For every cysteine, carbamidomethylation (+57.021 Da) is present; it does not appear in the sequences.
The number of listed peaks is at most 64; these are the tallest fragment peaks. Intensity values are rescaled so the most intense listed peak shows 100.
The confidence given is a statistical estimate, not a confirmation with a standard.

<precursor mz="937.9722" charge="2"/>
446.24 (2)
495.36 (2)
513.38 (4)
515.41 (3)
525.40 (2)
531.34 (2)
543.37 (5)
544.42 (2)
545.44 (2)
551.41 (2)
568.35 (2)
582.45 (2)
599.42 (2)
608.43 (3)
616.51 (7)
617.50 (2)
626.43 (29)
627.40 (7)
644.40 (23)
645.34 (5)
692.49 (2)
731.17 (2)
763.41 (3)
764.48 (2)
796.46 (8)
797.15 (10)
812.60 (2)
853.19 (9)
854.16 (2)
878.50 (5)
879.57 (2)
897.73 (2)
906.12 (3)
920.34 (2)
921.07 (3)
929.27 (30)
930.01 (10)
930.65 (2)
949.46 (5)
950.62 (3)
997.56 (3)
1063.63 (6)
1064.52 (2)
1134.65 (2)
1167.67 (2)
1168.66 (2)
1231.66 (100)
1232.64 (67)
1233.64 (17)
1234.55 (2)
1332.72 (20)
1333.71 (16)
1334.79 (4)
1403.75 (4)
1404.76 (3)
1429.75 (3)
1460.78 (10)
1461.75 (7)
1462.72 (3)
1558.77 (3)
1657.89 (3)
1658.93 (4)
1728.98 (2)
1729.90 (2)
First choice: GILMGATPANADAM(+15.99)VEVAK - very high
Modifications: oxidation on M14; Elemental formula: C79H135N21O27S2; Error: +1.1 ppm; Matched intensity: 79%; Backbone bonds with an ion: 17 of 18; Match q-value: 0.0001
Fragment annotation:
| m/z | ion |
|---|---|
| 446.24 | y4 |
| 545.44 | y5 |
| 692.49 | y6 |
| 763.41 | y7 |
| 878.50 | y8 |
| 949.46 | y9 |
| 1063.63 | y10 |
| 1134.65 | y11 |
| 1231.66 | y12 |
| 1332.72 | y13 |
| 1403.75 | y14 |
| 1460.78 | y15 |
| 796.46 | y16^2 |
| 853.19 | y17^2 |
| 543.37 | b6 |
| 644.40 | b7 |
| 997.56 | b11 |
| 1429.75 | b15 |
| 1558.77 | b16 |
| 1657.89 | b17 |
| 1728.98 | b18 |
| 525.40 | b6-H2O |
| 626.43 | b7-H2O |
| 515.41 | a6 |
| 929.27 | parent-H2O^2 |
| 544.42 | b6 iso1 |
| 645.34 | b7 iso1 |
| 879.57 | y8 iso1 |
| 950.62 | y9 iso1 |
| 1064.52 | y10 iso1 |
| 1232.64 | y12 iso1 |
| 1333.71 | y13 iso1 |
| 1404.76 | y14 iso1 |
| 1461.75 | y15 iso1 |
| 1658.93 | b17 iso1 |
| 1729.90 | b18 iso1 |

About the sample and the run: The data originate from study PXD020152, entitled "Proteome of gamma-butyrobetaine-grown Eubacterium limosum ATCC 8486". Sample source (organism): Eubacterium limosum. Experimental condition: strain: ATCC 8486; genome: CP019962.1; material: cells; treatment: gamma-butyrobetaine as growth substrate; dose: 50 mM; medium: defined anaerobic low salt medium. The digesting enzyme was trypsin. Instrument: Orbitrap Fusion. Fragment tolerance: 0.5 m/z.